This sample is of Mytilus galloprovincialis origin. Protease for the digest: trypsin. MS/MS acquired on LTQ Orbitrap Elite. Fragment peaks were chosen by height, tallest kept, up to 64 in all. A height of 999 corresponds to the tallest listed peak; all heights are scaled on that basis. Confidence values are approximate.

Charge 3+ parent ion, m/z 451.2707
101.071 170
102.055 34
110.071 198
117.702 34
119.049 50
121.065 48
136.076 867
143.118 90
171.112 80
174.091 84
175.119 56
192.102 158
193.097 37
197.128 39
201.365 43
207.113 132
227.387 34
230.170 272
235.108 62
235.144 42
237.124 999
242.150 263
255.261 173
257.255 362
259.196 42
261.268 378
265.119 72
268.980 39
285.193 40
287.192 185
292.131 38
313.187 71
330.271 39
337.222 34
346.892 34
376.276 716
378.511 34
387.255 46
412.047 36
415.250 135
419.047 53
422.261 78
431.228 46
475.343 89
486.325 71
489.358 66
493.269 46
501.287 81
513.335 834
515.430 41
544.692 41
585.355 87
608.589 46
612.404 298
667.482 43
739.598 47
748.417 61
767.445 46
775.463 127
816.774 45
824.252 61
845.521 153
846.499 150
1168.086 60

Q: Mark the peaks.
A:
y1 376.276
y2 475.343
y4 767.445
b1 287.192
b2 415.250
b4 585.355
b5 748.417
a1 259.196
a2 387.255
a3 486.325
immonium Q 101.071
immonium E 102.055
immonium Y 136.076
cleaved tag 230.170

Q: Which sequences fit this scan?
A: (+229.16)-GQVAYEVK(+229.16)
Confidence: firm, 98%

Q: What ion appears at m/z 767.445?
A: The signal at m/z 767.445 corresponds to y4, namely the last 4 residues (YEVK), charge 1+.